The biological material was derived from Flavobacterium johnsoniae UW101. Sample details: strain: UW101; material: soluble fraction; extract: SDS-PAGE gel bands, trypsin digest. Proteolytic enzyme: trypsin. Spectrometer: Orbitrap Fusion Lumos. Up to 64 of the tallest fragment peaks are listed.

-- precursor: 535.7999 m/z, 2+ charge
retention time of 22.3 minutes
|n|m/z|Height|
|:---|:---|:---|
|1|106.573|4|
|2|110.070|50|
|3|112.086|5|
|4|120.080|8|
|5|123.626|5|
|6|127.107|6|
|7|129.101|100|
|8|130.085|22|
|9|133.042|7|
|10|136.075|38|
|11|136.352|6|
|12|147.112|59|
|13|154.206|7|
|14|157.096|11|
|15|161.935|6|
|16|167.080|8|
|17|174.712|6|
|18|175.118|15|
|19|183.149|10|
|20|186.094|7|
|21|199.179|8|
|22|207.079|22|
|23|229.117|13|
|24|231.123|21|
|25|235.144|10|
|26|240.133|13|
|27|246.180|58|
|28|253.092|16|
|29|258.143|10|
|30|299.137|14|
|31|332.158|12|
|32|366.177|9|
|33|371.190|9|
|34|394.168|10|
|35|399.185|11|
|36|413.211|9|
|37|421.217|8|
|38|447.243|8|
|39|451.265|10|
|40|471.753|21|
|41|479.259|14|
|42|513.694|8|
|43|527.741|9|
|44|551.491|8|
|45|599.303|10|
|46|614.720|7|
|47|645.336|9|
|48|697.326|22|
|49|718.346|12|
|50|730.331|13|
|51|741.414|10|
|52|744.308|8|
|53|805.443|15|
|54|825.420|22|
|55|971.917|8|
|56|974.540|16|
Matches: {"KHDLIW[+31.9898]VK": "85%"}
Modifications: dioxidation on W6
Elemental formula: C50H79N13O13
Monoisotopic mass: 1069.5920 Da
Error: -6.3 ppm
Bonds covered: 4 of 7
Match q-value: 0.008
Protein match: Uncharacterized protein (Fjoh_3305, A5FEP7)
Species: Flavobacterium johnsoniae
Neutral mass: 1069.585 Da
Residues the ladder does not order: D3-W6
Peaks accounted for: 147.112 is y1 | 246.180 is y2 | 805.443 is y6 | 471.753 is y7^2+ | 825.420 is b6 | 413.211 is b6^2+ | 129.101 is y1-H2O | 130.085 is y1-NH3 | 366.177 is internal HDL | 479.259 is internal HDLI | 110.070 is immonium H